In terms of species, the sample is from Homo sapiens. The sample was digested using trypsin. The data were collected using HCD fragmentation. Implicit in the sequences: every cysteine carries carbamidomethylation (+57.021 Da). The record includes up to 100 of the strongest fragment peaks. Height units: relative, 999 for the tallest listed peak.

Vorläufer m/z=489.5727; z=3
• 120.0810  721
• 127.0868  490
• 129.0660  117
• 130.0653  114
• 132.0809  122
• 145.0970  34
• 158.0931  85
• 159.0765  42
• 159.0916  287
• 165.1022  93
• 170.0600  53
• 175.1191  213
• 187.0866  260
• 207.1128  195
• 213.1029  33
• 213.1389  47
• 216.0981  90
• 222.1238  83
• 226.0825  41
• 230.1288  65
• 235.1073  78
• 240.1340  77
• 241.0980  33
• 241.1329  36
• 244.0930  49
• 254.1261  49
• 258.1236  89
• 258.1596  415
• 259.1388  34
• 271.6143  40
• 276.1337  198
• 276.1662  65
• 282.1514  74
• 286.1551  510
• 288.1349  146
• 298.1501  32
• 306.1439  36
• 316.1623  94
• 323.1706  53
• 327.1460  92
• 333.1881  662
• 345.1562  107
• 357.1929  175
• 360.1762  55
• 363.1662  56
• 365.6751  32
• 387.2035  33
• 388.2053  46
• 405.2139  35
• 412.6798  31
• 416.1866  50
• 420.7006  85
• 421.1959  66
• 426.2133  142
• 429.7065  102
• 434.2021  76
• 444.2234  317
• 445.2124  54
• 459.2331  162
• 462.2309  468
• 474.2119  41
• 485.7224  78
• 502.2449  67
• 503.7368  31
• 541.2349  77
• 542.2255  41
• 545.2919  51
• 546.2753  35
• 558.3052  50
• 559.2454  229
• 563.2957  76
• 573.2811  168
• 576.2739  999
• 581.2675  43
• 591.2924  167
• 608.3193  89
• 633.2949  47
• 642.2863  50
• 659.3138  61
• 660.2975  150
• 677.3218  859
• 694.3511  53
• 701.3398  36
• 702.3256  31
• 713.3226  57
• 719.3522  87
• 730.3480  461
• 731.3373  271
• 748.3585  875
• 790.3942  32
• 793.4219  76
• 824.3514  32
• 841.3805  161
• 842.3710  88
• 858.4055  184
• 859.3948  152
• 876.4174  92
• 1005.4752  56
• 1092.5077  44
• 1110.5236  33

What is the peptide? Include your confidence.
VWASFQATNEGTR (prob. 0.99)

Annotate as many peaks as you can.
175.1191  y1
276.1662  y2
333.1881  y3
462.2309  y4
576.2739  y5
677.3218  y6
748.3585  y7
876.4174  y8
1110.5236  y10
286.1551  b2
357.1929  b3
444.2234  b4
591.2924  b5
719.3522  b6
790.3942  b7
1005.4752  b9
158.0931  y1-NH3
259.1388  y2-NH3
316.1623  y3-NH3
559.2454  y5-NH3
659.3138  y6-H2O
660.2975  y6-NH3
730.3480  y7-H2O
731.3373  y7-NH3
365.6751  y7-H2O++
858.4055  y8-H2O
859.3948  y8-NH3
429.7065  y8-H2O++
503.7368  y9-NH3++
1092.5077  y10-H2O
426.2133  b4-H2O
573.2811  b5-H2O
701.3398  b6-H2O
702.3256  b6-NH3
258.1596  a2
563.2957  a5
159.0765  internal AS
207.1128  internal SF-CO
216.0981  internal TN
226.0825  internal NE-H2O
230.1288  internal WA-CO
235.1073  internal SF
244.0930  internal NE
258.1236  internal WA
276.1337  internal FQ
288.1349  internal ASF-H2O
306.1439  internal ASF
327.1460  internal WAS-H2O
345.1562  internal WAS
363.1662  internal SFQ
434.2021  internal ASFQ
120.0810  immonium F
159.0916  immonium W

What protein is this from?
Carbonic anhydrase 5A, mitochondrial (CA5A, P35218), residues 292 to 304.

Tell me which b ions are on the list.
b2, b3, b4, b5, b6, b7 and b9.

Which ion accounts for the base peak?
mz=576.2739; ion=y5; description=the last 5 residues (NEGTR), charge 1+

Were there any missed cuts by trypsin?
Zero.